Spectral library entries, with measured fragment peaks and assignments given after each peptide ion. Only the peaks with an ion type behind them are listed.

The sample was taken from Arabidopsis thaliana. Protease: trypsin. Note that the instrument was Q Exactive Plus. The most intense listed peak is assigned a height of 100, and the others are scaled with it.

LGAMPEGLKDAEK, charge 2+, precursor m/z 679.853
104.0532 ... 13 <M immonium>
129.1024 ... 8 <y1-H2O>
130.0860 ... 5 <y1-NH3>
147.1127 ... 10 <y1>
171.1127 ... 25 <b2>
242.1497 ... 92 <b3>
260.1063 ... 3 <GAM internal>
284.1241 ... 2 <PEG internal>
345.1953 ... 8 <a4>
347.1922 ... 6 <y3>
373.1905 ... 5 <b4>
462.2196 ... 5 <y4>
484.7582 ... 2 <y9-H2O++>
493.7613 ... 33 <y9++>
559.2818 ... 12 <y10++>
590.3192 ... 5 <y5>
623.3113 ... 5 <y12++>
640.3303 ... 5 <PEGLKD internal>
656.3076 ... 2 <b7>
760.4203 ... 12 <y7>
889.4620 ... 6 <y8>
968.5045 ... 7 <y9-H2O>
969.4958 ... 2 <y9-NH3>
986.5148 ... 100 <y9>
1117.5563 ... 5 <y10>
1245.6077 ... 2 <y12>
Probability correct: 99%

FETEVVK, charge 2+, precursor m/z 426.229
72.0814 ... 16 <V immonium>
74.0607 ... 4 <T immonium>
84.0449 ... 4 <E-H2O immonium>
84.0814 ... 6 <K-NH3 immonium>
102.0554 ... 6 <E immonium>
120.0810 ... 100 <F immonium>
129.1024 ... 9 <y1-H2O>
130.0863 ... 4 <y1-NH3>
147.1129 ... 11 <y1>
213.0870 ... 1 <ET-H2O internal>
228.1710 ... 2 <y2-H2O>
231.0968 ... 7 <ET internal>
246.1807 ... 11 <y2>
249.1227 ... 27 <a2>
277.1180 ... 9 <b2>
330.1660 ... 10 <TEV internal>
342.1301 ... 2 <ETE-H2O internal>
345.2491 ... 4 <y3>
360.1406 ... 2 <ETE internal>
429.2361 ... 1 <TEVV internal>
459.2086 ... 3 <ETEV internal>
474.2934 ... 2 <y4>
575.3400 ... 22 <y5>
686.3732 ... 5 <y6-H2O>
704.3826 ... 11 <y6>
Probability correct: 99%